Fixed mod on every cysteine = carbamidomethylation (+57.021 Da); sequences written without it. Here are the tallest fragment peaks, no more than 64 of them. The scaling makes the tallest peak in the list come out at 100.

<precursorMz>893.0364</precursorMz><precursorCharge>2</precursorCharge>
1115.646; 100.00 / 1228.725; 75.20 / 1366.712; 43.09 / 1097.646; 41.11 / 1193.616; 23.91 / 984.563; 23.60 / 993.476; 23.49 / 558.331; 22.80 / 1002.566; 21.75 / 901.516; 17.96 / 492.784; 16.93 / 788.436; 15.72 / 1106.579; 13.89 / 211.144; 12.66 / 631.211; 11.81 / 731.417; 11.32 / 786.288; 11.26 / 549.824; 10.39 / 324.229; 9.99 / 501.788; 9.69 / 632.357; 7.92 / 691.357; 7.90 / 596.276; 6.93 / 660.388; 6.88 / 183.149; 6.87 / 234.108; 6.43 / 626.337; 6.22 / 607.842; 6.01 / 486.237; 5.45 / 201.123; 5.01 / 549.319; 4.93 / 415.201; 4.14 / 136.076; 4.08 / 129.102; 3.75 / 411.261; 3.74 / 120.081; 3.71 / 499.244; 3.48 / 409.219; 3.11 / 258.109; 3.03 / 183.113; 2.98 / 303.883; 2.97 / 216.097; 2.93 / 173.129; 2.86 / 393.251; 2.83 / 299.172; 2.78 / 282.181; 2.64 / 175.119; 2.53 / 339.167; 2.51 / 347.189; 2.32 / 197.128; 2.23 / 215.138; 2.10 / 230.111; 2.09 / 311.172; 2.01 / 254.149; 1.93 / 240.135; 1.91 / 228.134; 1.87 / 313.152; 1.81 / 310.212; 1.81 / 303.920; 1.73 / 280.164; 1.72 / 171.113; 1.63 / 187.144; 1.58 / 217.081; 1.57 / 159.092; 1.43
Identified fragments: 234.11 y2 +SQ, 347.19 y3 +I, 211.14 b2 +IP, 310.21 b3 +V, 660.39 b7, 731.42 b8 +A, 788.44 b9 +G, 901.52 b10 +I, 1002.57 b11 +T, 501.79 b11^2+, 1115.65 b12 +I, 558.33 b12^2+, 1228.73 b13 +L, 216.10 y2-18, 217.08 y2-17, 984.56 b11-18, 492.78 b11-18^2+, 1097.65 b12-18, 549.32 b12-18^2+, 183.15 a2, 171.11 int GI, 173.13 int IS-28, 183.11 int IS-18, 187.14 int IT-28, 197.13 int PV, 201.12 int IS, 215.14 int IT, 324.23 int ILP, 411.26 int PLIS
Candidates:
- IPVVGGHAGITILPLISQ	secure
Modified residues: none | Elemental formula: C83H141N21O22 | Theoretical neutral mass: 1784.0560 Da | Matched intensity: 65% | Bonds covered: 11 of 17 | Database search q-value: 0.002 | Observed mass: 1784.058 Da | Residues whose order the peaks leave open: I1-P2, V4-H7, P14-L15, S17-Q18

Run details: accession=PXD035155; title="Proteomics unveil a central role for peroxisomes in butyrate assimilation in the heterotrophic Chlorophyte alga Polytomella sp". This one is from Polytomella sp. SAG 198.80. Experimental condition: strain: SAG 198.80; material: cells; medium: HBP medium with butyrate (1 gC/L); time: exponential growth phase. Cleaved with trypsin. The peptides were measured on Q Exactive HF.